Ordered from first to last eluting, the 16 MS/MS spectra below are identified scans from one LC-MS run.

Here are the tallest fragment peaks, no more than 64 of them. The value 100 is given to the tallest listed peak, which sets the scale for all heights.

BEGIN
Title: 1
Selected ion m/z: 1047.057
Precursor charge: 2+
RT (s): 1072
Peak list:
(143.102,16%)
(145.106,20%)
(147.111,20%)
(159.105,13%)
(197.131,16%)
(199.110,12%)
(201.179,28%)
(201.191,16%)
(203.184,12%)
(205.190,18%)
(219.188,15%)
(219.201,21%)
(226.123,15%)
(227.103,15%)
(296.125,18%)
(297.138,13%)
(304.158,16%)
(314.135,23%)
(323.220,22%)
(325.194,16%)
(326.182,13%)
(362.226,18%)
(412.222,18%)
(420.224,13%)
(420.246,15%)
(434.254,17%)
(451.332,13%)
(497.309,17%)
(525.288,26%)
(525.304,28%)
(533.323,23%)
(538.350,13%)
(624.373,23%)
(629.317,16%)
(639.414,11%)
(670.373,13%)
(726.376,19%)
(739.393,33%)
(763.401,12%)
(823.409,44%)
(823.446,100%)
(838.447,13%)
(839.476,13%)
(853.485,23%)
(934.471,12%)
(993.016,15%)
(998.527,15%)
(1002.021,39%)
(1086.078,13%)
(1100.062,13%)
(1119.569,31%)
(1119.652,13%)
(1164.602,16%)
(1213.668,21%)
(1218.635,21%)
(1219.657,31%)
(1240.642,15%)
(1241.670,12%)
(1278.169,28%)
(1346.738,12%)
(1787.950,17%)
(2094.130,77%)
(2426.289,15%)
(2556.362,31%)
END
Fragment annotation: 497.31 (a(2)), 525.29 (y(7)-H2O(2+)), 525.30 (b(2)), 538.35 (y(2)), 624.37 (b(3)), 726.38 (y(11)-H2O(2+)), 739.39 (b(4)), 838.45 (b(5)), 853.49 (y(5)), 1240.64 (b(9))
Possible peptides:
- [iTRAQ8plex]-GYVDVSTVDVDTSK[iTRAQ8plex]: 90%

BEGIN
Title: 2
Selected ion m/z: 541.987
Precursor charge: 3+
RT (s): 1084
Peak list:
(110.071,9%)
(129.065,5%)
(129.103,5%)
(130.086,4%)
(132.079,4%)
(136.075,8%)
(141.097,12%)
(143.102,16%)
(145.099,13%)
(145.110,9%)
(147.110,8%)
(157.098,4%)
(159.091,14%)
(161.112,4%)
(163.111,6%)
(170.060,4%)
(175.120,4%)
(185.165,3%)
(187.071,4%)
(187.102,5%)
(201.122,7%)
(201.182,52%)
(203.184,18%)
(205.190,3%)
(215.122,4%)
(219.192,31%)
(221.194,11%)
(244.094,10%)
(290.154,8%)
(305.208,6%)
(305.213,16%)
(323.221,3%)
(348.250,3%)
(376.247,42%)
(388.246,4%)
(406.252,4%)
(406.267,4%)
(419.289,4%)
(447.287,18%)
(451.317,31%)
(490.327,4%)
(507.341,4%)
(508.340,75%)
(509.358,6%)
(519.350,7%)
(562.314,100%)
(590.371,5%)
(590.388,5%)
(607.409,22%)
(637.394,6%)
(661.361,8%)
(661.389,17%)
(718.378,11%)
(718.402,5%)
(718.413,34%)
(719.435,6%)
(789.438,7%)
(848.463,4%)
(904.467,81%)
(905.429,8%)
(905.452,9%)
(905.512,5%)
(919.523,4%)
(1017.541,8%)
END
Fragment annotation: 129.07 (GA internal), 129.10 (VG-CO internal), 157.10 (VG internal), 187.07 (AD internal), 244.09 (GAD internal), 305.21 (intact tag), 348.25 (a(1)), 376.25 (b(1)), 419.29 (a(2)), 447.29 (b(2)), 451.32 (y(1)), 490.33 (y(2)-H2O), 508.34 (y(2)), 562.31 (b(3)), 590.39 (y(3)-NH3), 607.41 (y(3)), 661.39 (b(4)), 718.40 (b(5)), 789.44 (b(6)), 904.47 (b(7)), 1017.54 (b(8))
Possible peptides:
- [iTRAQ8plex]-AADVGADLVGK[iTRAQ8plex]: 99%

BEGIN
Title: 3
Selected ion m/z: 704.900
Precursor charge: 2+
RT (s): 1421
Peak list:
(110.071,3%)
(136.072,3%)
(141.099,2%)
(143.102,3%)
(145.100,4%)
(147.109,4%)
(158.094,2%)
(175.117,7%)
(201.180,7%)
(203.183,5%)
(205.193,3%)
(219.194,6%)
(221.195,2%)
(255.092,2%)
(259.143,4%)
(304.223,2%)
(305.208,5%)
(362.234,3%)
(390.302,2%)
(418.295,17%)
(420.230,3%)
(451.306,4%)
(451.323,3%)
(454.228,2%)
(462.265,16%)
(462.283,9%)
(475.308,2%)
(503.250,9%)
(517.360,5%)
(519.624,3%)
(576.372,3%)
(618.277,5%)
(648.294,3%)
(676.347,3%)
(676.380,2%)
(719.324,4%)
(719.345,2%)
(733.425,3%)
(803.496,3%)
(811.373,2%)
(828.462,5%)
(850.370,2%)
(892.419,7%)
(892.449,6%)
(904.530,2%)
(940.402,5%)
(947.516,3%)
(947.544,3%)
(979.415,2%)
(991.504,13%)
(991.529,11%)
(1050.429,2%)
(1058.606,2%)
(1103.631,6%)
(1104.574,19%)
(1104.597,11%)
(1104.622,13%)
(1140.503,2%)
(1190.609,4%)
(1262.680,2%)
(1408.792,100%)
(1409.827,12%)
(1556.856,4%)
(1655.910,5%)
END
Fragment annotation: 158.09 (y(1)-NH3), 175.12 (y(1)), 259.14 (y(2)-NH3), 390.30 (a(1)), 418.30 (b(1)), 462.27 (y(4)), 517.36 (b(2)), 892.45 (y(8)), 947.54 (b(6)), 991.50 (y(9)), 1408.79 (p)
Possible peptides:
- [iTRAQ8plex]-LVSEVDSVTR: 90%

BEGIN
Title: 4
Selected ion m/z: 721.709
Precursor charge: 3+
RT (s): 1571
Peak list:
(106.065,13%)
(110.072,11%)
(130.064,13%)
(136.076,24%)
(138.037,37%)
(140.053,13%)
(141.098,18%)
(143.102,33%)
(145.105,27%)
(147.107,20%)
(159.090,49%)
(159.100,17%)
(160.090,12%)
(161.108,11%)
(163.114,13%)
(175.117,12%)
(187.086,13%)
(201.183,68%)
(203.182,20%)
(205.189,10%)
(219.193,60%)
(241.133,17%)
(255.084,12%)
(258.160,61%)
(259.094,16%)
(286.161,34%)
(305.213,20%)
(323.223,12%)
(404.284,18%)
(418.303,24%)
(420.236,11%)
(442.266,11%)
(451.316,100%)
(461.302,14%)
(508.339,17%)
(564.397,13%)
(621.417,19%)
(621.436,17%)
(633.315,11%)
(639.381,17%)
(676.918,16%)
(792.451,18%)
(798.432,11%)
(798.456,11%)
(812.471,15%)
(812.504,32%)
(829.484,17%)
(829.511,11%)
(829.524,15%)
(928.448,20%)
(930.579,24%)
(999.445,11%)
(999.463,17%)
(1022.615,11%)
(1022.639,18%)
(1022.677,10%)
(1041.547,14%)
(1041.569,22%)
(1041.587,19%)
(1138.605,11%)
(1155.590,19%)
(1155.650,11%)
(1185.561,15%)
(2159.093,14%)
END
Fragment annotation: 136.08 (immonium Y), 305.21 (intact tag), 404.28 (b(1)), 451.32 (y(1)), 461.30 (b(2)), 508.34 (y(2)), 639.38 (y(3)), 792.45 (b(5))
Possible peptides:
- [iTRAQ8plex]-VGPYAVEDM[Oxidation]IEMGK[iTRAQ8plex]: 90%

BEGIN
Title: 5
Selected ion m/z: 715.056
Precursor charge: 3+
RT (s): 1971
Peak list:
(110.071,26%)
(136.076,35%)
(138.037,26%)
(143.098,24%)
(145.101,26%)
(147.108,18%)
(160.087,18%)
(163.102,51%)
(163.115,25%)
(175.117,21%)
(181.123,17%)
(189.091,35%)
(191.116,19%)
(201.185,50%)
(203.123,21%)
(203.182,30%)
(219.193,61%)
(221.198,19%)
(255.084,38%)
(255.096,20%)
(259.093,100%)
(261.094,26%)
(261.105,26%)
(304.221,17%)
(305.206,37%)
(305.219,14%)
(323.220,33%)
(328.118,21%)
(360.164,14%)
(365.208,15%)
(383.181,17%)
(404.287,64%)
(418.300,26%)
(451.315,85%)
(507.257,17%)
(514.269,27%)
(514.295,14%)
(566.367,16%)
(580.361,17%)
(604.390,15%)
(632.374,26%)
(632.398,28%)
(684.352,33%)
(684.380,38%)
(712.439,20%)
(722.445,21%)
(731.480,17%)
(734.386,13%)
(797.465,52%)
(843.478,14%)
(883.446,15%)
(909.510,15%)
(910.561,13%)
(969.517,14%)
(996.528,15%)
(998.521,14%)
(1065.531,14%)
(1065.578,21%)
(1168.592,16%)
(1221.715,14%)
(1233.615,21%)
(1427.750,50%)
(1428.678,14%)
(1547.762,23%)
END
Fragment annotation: 175.12 (y(1)), 404.29 (b(1)), 514.27 (y(4)), 604.39 (a(3)), 632.40 (b(3)), 684.38 (y(6)), 797.47 (y(7)), 910.56 (y(8)), 1233.62 (b(8))
Possible peptides:
- [iTRAQ8plex]-VLDVNNNC[Carbamidomethyl]ILGLPNQR: 90%

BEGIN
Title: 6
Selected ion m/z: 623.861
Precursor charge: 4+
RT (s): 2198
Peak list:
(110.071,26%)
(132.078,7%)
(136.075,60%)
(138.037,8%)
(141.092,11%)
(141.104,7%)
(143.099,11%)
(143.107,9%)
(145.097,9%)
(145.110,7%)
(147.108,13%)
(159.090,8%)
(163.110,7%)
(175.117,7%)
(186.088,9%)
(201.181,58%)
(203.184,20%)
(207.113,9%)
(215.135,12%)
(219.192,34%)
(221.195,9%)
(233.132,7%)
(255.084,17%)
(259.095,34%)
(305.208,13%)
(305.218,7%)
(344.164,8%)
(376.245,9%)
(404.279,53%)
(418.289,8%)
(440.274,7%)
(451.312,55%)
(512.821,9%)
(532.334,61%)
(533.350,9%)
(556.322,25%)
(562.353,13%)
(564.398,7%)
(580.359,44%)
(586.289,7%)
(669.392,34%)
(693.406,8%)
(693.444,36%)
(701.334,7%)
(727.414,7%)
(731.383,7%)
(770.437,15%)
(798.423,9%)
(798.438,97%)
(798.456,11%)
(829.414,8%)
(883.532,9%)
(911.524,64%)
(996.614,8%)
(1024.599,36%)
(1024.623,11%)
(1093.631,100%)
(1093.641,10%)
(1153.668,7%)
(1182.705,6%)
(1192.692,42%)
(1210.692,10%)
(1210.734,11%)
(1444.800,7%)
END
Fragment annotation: 110.07 (immonium H), 136.08 (immonium Y), 186.09 (AN internal), 305.21 (intact tag), 404.28 (b(1)), 451.31 (y(1)), 532.33 (b(2)), 556.32 (b(7)(2+)), 562.35 (y(2)-H2O), 580.36 (y(2)), 669.39 (b(3)), 693.44 (y(3)), 770.44 (a(4)), 798.44 (b(4)), 911.52 (b(5)), 996.61 (a(6)), 1024.60 (b(6)), 1093.63 (b(7)-H2O), 1182.71 (a(8)), 1192.69 (b(8)-H2O), 1210.69 (b(8)), 1444.80 (b(10))
Possible peptides:
- [iTRAQ8plex]-VQHELLSVYANQLLEK[iTRAQ8plex]: 99%

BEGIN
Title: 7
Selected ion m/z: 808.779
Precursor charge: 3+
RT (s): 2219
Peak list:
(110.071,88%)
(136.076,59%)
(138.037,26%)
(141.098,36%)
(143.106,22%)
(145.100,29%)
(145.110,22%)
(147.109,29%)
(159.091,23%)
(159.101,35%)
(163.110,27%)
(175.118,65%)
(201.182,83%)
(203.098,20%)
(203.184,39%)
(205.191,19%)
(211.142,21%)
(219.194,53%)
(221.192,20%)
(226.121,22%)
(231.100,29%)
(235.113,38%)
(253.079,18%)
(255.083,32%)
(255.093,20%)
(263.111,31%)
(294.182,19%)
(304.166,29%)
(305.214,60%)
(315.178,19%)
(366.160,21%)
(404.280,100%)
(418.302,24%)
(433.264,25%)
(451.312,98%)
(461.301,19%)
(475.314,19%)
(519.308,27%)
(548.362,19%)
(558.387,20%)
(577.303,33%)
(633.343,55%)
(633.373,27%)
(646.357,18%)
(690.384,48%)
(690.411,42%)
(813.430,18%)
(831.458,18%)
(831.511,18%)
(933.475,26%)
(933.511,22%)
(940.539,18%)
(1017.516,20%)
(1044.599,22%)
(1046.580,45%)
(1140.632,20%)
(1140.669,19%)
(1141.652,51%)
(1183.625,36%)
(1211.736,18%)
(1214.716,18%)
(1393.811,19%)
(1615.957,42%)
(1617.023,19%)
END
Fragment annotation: 110.07 (immonium H), 175.12 (y(1)), 305.21 (intact tag), 404.28 (b(1)), 519.31 (b(2)), 577.30 (y(5)), 633.34 (b(3)), 690.38 (y(6)), 813.43 (b(5)-H2O), 831.46 (b(5)), 933.48 (y(8)), 1046.58 (y(9)), 1183.63 (y(10))
Possible peptides:
- [iTRAQ8plex]-VDNPTLSPIHLQDLPGFTR: 99%

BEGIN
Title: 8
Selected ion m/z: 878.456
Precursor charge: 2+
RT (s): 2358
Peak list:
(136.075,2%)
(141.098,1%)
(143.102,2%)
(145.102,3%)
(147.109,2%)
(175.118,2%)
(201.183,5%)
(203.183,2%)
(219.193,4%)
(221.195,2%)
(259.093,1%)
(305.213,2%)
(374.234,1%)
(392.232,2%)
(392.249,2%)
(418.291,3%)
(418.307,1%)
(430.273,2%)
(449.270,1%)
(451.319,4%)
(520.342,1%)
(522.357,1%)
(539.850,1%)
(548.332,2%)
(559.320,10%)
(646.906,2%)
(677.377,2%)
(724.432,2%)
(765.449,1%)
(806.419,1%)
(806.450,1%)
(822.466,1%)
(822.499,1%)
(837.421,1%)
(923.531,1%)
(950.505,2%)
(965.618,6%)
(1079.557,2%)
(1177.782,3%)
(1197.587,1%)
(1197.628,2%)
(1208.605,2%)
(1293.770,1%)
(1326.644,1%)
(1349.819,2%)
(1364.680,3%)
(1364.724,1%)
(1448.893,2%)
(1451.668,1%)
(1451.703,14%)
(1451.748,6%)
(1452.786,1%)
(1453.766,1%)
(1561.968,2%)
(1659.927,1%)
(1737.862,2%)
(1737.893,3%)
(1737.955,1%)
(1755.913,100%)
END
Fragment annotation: 136.08 (immonium Y), 175.12 (y(1)), 305.21 (intact tag), 392.25 (b(1)), 430.27 (y(4)), 449.27 (b(2)), 520.34 (a(3)), 548.33 (b(3)), 559.32 (y(5)), 677.38 (b(4)), 806.42 (b(5)), 837.42 (y(7)), 950.51 (y(8)), 1079.56 (y(9)), 1197.59 (b(8)), 1326.64 (b(9)), 1364.68 (y(12)), 1755.91 (p)
Possible peptides:
- [iTRAQ8plex]-SGVEELYDELAAR: 99%

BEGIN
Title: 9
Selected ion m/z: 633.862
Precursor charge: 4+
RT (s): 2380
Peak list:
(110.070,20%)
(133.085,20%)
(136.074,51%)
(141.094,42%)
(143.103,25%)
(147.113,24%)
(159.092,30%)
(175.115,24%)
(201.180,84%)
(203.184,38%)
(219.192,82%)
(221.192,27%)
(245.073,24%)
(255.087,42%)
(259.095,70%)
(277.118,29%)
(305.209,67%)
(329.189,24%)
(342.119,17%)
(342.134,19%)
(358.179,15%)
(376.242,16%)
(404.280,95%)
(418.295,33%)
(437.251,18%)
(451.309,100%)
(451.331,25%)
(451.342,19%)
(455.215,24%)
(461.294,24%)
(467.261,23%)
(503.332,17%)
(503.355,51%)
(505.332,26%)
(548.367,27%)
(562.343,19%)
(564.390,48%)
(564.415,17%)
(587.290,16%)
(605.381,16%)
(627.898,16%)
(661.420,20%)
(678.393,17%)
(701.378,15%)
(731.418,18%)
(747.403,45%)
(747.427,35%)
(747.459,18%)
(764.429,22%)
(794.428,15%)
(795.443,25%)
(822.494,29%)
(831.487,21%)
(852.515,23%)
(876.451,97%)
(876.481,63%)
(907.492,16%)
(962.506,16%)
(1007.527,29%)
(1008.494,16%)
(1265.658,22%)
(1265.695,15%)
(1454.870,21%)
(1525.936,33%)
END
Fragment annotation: 404.28 (b(1)), 503.36 (b(2)), 627.90 (y(5)(2+)), 747.43 (b(4)), 822.49 (y(4)), 876.45 (b(5)), 1525.94 (y(8))
Possible peptides:
- [iTRAQ8plex]-VVEDEMASLK[iTRAQ8plex]EELK[iTRAQ8plex]: 99%

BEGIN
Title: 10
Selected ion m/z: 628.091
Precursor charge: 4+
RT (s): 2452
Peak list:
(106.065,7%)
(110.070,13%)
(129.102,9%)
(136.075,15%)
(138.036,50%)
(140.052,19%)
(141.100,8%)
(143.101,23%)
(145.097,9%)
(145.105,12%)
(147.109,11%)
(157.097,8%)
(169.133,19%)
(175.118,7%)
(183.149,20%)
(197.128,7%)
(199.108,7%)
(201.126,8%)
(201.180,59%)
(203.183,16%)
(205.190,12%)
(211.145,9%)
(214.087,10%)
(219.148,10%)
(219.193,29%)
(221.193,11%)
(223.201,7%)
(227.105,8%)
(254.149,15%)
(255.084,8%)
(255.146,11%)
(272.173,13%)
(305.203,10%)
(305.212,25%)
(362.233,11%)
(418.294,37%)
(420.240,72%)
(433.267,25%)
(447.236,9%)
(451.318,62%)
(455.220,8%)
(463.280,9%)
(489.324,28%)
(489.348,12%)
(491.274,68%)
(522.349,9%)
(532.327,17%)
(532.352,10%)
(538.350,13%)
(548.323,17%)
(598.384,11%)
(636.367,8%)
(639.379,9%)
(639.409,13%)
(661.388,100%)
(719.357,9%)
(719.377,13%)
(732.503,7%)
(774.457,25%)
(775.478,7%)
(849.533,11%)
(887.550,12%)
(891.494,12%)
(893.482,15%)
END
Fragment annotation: 305.21 (intact tag), 418.29 (b(1)), 451.32 (y(1)), 598.38 (y(2)), 636.37 (b(3)), 893.48 (b(5))
Possible peptides:
- [iTRAQ8plex]-LAM[Oxidation]QEFM[Oxidation]ILPVGASSFK[iTRAQ8plex]: 90%

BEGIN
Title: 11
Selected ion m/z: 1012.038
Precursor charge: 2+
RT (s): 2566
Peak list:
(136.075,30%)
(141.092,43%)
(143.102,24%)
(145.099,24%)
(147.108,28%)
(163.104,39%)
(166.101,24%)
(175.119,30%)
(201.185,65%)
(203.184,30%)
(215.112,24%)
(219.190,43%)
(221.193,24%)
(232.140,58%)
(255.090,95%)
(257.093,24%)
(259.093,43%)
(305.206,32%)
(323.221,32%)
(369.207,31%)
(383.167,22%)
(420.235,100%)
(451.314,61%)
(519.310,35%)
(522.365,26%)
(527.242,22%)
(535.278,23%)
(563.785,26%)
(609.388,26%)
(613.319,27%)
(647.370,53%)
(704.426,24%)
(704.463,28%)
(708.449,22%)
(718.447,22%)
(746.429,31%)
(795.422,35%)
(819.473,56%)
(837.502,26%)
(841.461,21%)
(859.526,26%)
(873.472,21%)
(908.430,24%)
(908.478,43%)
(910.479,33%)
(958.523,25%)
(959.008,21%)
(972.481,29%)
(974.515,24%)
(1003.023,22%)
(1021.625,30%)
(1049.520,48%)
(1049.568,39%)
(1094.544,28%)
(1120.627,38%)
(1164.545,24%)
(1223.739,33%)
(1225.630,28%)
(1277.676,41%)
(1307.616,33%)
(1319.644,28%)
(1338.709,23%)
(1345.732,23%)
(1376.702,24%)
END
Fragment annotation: 175.12 (y(1)), 215.11 (y(2)-NH3), 232.14 (y(2)), 420.24 (b(1)), 519.31 (b(2)), 647.37 (b(3)), 746.43 (b(4)), 819.47 (y(7)), 859.53 (b(5)), 1003.02 (p-H2O(2+)), 1049.52 (y(9)), 1164.55 (y(10)), 1319.64 (b(9)), 1376.70 (y(12))
Possible peptides:
- [iTRAQ8plex]-DVQVLDDDDFILVGR: 99%

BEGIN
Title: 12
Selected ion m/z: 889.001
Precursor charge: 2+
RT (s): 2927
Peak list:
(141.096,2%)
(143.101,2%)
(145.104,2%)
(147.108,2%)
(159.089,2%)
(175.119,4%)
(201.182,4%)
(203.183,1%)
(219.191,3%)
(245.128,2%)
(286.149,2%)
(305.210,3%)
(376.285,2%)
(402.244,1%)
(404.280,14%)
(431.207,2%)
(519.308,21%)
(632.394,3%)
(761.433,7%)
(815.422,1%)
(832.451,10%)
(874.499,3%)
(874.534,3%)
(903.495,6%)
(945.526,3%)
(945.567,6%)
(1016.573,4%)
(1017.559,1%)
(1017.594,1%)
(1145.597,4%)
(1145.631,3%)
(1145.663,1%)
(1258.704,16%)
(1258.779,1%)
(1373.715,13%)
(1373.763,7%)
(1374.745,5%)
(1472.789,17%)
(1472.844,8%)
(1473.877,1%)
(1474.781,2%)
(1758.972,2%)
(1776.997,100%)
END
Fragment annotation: 159.09 (immonium W), 175.12 (y(1)), 245.13 (PF internal), 286.15 (y(2)-NH3), 305.21 (intact tag), 376.29 (a(1)), 402.24 (y(3)), 404.28 (b(1)), 431.21 (PFW internal), 519.31 (b(2)), 632.39 (b(3)), 761.43 (b(4)), 815.42 (y(6)-NH3), 832.45 (y(6)), 874.53 (b(5)), 903.50 (y(7)), 945.57 (b(6)), 1016.57 (y(8)), 1145.60 (y(9)), 1258.70 (y(10)), 1373.72 (y(11)), 1777.00 (p)
Possible peptides:
- [iTRAQ8plex]-VDIELAPFWVQR: 99%

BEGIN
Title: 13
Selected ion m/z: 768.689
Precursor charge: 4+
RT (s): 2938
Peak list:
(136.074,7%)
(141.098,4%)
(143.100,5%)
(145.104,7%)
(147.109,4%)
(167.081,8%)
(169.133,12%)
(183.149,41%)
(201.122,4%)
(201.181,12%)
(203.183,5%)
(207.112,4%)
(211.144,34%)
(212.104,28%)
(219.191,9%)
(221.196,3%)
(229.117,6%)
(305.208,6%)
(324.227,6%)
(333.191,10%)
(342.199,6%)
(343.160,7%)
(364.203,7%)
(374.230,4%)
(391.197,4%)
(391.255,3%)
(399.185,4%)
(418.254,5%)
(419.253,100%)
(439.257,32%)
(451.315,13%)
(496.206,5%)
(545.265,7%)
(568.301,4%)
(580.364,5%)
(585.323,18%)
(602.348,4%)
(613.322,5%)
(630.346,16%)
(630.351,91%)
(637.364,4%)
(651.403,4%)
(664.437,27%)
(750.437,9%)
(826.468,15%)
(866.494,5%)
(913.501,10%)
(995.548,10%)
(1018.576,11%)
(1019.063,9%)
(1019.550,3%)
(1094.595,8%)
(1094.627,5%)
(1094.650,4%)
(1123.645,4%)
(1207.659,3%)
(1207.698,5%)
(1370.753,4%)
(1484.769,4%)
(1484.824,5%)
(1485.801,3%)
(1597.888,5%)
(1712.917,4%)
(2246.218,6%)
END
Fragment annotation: 136.07 (immonium Y), 183.15 (PI-CO internal), 201.12 (ID-CO internal), 211.14 (PI internal), 212.10 (PN internal), 229.12 (ID internal), 324.23 (IPL internal), 343.16 (DIN internal), 391.20 (INY internal), 391.26 (a(1)), 419.25 (b(1)), 439.26 (PLID internal), 451.32 (y(1)), 602.35 (a(3)), 613.32 (b(3)-NH3), 630.35 (b(3)), 664.44 (y(3)), 826.47 (b(5)), 866.49 (y(5)), 913.50 (y(13)(2+)), 995.55 (y(6)), 1018.58 (y(15)(2+)), 1094.60 (y(7)), 1123.65 (y(17)(2+)), 1207.70 (y(8)), 1370.75 (y(9)), 1484.82 (y(10)), 1597.89 (y(11)), 1712.92 (y(12))
Possible peptides:
- [iTRAQ8plex]-NPNPVPIPLIDINYLVESDGRK[iTRAQ8plex]: 99%

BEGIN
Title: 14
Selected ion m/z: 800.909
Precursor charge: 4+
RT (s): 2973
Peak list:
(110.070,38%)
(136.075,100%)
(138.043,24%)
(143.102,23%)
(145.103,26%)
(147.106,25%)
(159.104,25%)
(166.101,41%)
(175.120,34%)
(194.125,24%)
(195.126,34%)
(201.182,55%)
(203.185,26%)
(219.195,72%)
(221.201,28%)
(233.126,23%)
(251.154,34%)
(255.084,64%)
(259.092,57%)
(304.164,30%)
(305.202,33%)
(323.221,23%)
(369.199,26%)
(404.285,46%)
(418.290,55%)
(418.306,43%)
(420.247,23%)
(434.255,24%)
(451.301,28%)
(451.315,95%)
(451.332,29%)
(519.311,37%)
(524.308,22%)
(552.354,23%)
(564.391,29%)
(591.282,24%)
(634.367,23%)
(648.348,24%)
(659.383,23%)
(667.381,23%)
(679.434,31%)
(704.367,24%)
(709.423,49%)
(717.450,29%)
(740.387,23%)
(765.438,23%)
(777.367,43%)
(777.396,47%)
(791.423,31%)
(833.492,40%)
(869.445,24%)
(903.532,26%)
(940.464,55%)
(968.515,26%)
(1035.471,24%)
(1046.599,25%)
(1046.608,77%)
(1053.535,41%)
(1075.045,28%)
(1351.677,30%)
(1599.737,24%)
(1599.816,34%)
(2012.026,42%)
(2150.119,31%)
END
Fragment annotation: 110.07 (immonium H), 136.08 (immonium Y), 175.12 (y(1)), 404.29 (b(1)), 519.31 (b(2)), 648.35 (b(3)), 659.38 (PLFTTV internal), 777.40 (b(4)), 833.49 (y(7)), 940.46 (b(5)), 1046.61 (y(9)), 1053.54 (b(6))
Possible peptides:
- [iTRAQ8plex]-VDEEYIHSVADFMVTNGRPLFTTVR: 90%

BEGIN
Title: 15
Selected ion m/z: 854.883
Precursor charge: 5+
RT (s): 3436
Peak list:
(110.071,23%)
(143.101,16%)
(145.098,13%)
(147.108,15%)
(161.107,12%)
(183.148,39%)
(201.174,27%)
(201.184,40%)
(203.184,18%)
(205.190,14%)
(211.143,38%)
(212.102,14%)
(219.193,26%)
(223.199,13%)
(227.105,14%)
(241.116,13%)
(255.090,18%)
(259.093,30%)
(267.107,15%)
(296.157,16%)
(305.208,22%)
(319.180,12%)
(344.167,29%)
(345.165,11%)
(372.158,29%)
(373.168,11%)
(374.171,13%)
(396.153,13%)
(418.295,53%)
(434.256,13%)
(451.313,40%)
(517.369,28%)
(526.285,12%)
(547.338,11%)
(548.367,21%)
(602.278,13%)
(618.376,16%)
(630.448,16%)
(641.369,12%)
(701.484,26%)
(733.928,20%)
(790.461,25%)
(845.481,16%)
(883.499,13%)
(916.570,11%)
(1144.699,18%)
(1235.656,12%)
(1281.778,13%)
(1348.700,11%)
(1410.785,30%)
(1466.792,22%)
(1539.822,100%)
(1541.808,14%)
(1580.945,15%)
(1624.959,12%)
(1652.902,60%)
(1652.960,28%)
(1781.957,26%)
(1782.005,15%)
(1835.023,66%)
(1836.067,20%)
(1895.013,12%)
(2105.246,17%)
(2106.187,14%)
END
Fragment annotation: 110.07 (immonium H), 183.15 (PL-CO internal), 211.14 (PL internal), 212.10 (PN internal), 259.09 (EE internal), 267.11 (EH internal), 305.21 (intact tag), 373.17 (SGVE internal), 418.30 (b(1)), 451.31 (y(1)), 517.37 (b(2)), 526.29 (PLLSD internal), 548.37 (y(2)), 630.45 (b(3)), 641.37 (b(10)(2+)), 701.48 (b(4)), 733.93 (y(10)(2+)), 790.46 (y(11)(2+)), 883.50 (b(14)(2+)), 916.57 (b(7)), 1144.70 (b(9)), 1410.79 (b(11)), 1539.82 (b(12)), 1652.90 (b(13)), 1781.96 (y(13)), 1835.02 (b(15)-H2O)
Possible peptides:
- [iTRAQ8plex]-IVLAASGVEHEELLSIAEPLLSDLPNVPRPEEPK[iTRAQ8plex]: 90%

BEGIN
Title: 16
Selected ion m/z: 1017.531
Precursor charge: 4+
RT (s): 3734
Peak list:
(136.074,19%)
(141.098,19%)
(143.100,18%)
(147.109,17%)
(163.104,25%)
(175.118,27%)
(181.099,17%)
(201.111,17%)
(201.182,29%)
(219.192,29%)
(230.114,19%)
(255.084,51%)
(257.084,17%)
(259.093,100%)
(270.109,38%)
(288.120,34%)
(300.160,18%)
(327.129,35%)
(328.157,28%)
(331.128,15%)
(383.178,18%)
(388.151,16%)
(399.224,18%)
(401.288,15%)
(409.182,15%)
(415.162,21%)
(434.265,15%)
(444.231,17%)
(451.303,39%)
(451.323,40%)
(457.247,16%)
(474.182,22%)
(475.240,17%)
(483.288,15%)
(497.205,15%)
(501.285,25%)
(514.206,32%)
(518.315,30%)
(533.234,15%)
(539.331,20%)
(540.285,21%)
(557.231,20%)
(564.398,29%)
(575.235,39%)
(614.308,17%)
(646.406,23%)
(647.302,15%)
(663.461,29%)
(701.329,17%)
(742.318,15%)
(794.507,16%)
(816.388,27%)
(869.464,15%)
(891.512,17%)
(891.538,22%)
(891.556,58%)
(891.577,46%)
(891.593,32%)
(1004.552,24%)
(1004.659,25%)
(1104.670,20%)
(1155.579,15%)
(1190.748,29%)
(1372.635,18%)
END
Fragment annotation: 230.11 (ASA internal), 270.11 (b(3)-H2O), 288.12 (b(3)), 327.13 (b(4)-H2O), 399.22 (TPTV internal), 444.23 (MQLA internal), 451.32 (y(1)), 474.18 (b(5)), 557.23 (b(6)-H2O), 564.40 (y(2)), 575.24 (b(6)), 663.46 (y(3)), 794.51 (y(4)), 816.39 (b(8)), 891.56 (y(5)), 1004.66 (y(6)), 1190.75 (y(8))
Possible peptides:
- [Acetyl]-GSTGETQITPTVVSDEEANLFGMQLASASVLPMVLK[iTRAQ8plex]: 90%

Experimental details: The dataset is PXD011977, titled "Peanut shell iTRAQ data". Species sampled: Arachis hypogaea. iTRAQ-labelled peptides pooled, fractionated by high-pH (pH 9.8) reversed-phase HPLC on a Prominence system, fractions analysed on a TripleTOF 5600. Cleavage enzyme: trypsin. Acquisition was done on TripleTOF 5600.